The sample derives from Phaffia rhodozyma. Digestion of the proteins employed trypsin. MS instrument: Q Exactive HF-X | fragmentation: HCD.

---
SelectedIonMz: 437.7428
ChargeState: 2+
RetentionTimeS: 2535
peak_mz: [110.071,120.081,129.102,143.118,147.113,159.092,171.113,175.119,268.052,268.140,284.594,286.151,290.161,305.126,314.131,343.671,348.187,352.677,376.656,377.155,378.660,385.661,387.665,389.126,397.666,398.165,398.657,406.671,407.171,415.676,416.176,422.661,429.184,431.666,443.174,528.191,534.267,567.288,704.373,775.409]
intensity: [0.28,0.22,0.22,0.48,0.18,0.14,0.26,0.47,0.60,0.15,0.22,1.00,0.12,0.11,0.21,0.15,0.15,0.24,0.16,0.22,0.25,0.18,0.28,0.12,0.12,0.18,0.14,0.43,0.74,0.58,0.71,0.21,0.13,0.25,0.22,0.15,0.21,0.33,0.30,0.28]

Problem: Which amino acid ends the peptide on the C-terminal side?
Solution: K = lysine.

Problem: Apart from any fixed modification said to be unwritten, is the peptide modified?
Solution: No, nothing to report.

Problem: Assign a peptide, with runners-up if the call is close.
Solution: VAGLWSNK - very high, 99%

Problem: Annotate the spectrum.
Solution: 147.113 -> y(1); 348.187 -> y(3); 534.267 -> y(4); 704.373 -> y(6); 775.409 -> y(7); 171.113 -> b(2); 129.102 -> y(1)-18; 143.118 -> a(2); 159.092 -> imm W

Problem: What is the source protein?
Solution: Phenylalanine--tRNA ligase beta subunit (A0A0F7SK82), residues 495 to 502.

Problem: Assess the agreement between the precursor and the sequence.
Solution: The mass error is +0.2 ppm, as the calculated m/z is 437.7427.

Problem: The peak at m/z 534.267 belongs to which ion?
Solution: The peak at m/z 534.267 comes from y(4), that is, the last 4 residues (WSNK), charge 1+.

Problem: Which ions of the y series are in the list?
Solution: y1, y3, y4, y6 and y7.